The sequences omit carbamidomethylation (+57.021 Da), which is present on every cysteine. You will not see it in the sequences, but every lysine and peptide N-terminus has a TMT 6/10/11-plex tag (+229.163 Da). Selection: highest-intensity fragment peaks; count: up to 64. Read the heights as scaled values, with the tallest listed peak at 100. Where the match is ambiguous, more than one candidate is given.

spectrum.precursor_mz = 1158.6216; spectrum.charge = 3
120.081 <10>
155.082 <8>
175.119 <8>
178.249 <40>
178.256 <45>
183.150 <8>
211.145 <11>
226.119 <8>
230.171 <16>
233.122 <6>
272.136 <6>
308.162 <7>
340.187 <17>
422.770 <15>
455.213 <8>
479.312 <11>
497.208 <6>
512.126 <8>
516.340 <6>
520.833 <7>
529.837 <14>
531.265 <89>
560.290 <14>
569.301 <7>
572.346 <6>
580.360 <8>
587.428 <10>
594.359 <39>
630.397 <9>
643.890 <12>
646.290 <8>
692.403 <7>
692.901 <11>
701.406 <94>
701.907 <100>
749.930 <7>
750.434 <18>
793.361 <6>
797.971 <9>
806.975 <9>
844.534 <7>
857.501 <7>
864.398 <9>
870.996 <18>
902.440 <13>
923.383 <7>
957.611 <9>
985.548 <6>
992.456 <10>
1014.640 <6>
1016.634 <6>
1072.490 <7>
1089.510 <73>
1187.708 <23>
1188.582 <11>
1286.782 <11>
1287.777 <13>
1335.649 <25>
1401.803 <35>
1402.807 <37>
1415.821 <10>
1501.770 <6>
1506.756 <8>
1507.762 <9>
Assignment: KQELTEVDPLEIDGIFVPGAAFDGQGNR, very strong
Modified residues: only the fixed ones
Molecular formula: C149[13C]8H247N37[15N]2O49
Monoisotopic mass: 3472.8244 Da
Explained intensity: 74%
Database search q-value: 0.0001
From protein: 5-formyltetrahydrofolate cyclo-ligase (Dhaf_1395, B8G2D3)
Residues: 114-141
Measured neutral mass: 3472.843 Da
Order not shown by the fragments: Q2-E3, L10-E11, I12-I15, G19-A20, G24-N27
Annotated peaks: 120.08 immonium F, 155.08 internal PG, 175.12 y1, 183.15 internal PL-CO, 211.15 internal PL, 226.12 internal PGA, 230.17 intact tag, 272.14 y2-NH3, 340.19 internal PLE, 422.77 b3^2+, 455.21 internal DPLE, 479.31 b4^2+, 520.83 b5-H2O^2+, 529.84 b5^2+, 531.27 y5, 587.43 b1, 594.36 b6^2+, 643.89 b7^2+, 646.29 y6, 692.40 b8-H2O^2+, 701.41 b8^2+, 701.91 b8^2+ 13C, 749.93 b9^2+, 793.36 y7, 844.53 b3, 864.40 y8, 871.00 b11^2+, 957.61 b4, 992.46 y10, 1072.49 y11-NH3, 1089.51 y11, 1187.71 b6, 1188.58 y12, 1286.78 b7, 1287.78 b7 13C, 1335.65 y13, 1401.80 b8, 1402.81 b8 13C

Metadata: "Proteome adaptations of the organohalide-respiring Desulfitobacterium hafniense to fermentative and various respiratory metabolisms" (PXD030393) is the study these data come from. The sample is from Desulfitobacterium hafniense DCB-2. Sample conditions: strain: DCB-2; material: cells; extract: OFF-Gel peptide fraction; fraction: 01. Digested with trypsin. Note that the data were acquired on Orbitrap Fusion Lumos with HCD fragmentation.